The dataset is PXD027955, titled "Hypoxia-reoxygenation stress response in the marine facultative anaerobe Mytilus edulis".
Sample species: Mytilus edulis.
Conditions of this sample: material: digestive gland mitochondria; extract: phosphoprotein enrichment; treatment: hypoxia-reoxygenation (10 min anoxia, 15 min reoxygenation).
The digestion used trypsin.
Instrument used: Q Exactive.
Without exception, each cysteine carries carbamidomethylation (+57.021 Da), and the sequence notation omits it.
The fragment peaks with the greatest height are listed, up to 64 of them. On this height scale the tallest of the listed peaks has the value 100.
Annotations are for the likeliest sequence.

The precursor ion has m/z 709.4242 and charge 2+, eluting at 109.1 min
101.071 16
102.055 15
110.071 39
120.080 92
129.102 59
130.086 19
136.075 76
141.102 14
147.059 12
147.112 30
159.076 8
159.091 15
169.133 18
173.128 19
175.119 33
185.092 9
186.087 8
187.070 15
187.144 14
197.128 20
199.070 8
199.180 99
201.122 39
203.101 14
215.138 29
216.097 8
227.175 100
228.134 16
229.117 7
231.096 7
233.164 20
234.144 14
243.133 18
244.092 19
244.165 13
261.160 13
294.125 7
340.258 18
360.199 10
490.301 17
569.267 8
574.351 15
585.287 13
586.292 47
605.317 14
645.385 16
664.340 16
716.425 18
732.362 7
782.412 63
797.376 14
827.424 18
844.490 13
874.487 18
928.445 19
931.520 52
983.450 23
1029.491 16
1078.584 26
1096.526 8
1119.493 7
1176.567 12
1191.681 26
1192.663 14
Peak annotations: [(147.112, "y1"), (234.144, "y2"), (645.385, "y6"), (716.425, "y7"), (931.520, "y9"), (1078.584, "y10"), (227.175, "b2"), (340.258, "b3"), (844.490, "b8"), (129.102, "y1-H2O"), (130.086, "y1-NH3"), (199.180, "a2"), (101.071, "imm. Q"), (120.080, "imm. F")]
First choice: IILFSQAANIISK 0.99
Elemental formula: C66H112N16O18; Theoretical neutral mass: 1416.8341 Da; Intensity explained: 38%; From protein: von Willebrand factor A domain-containing protein 5A (MEDL_64089, A0A8S3VFU5); Taxon: Mytilus edulis; Measured neutral mass: 1416.834 Da; Order not fixed by the main ion series: S5-Q6, N9-I11